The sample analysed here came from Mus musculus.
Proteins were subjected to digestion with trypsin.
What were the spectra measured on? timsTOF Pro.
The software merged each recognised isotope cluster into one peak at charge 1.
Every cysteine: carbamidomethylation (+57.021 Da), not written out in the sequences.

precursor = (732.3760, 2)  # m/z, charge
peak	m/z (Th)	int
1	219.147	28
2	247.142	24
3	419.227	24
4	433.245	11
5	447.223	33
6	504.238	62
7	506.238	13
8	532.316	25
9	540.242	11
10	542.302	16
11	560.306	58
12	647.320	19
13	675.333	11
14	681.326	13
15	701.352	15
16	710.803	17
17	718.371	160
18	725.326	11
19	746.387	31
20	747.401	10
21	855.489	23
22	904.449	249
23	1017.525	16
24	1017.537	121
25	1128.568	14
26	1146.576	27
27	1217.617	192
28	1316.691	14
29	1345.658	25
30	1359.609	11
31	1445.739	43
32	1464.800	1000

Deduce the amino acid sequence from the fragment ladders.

For the precursor at m/z 732.3760 in charge state 2+, the neutral mass is 1462.737 Da.

We read the y series from the C-terminus, starting from water plus a proton (19.018):
y? 504.238: +485.220 = an unassigned stretch
y? 718.371: +214.133 = a gap, perhaps L/I + T
y? 904.449: +186.078 = W
y? 1017.537: +113.088 = L/I
y? 1146.576: +129.039 = E
y? 1217.617: +71.041 = A
y? 1316.691: +99.074 = V
Gap between the last y ion and the whole peptide (MH+): 147.05 = F

b ladder, read from the N-terminal end, beginning with a proton (1.007):
b2 247.142: +246.135 = a gap, perhaps F + V
b4 447.223: +200.081 = a gap, perhaps A + E
b5 560.306: +113.083 = L/I
b6 746.387: +186.081 = W

That gives FVAELW[gap 214.133][gap 485.220]; these steps do not settle the rest. Read L as L or I.

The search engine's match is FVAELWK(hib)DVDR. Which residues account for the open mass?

K(hib) weighs 214.132, for the gap of 214.133.
DVDR weighs 485.223, for the gap of 485.220.
Its calculated mass is 1462.746 Da, and the precursor gives 1462.737.

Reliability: very likely
Fragment assignments: 504.238: y4, 718.371: y5 +K(hib), 904.449: y6 +W, 1017.537: y7 +L, 1146.576: y8 +E, 1217.617: y9 +A, 1316.691: y10 +V, 247.142: b2 +FV, 447.223: b4 +AE, 560.306: b5 +L, 746.387: b6 +W, 701.352: y5-17, 1128.568: y8-18, 542.302: b5-18, 219.147: a2, 419.227: a4, 532.316: a5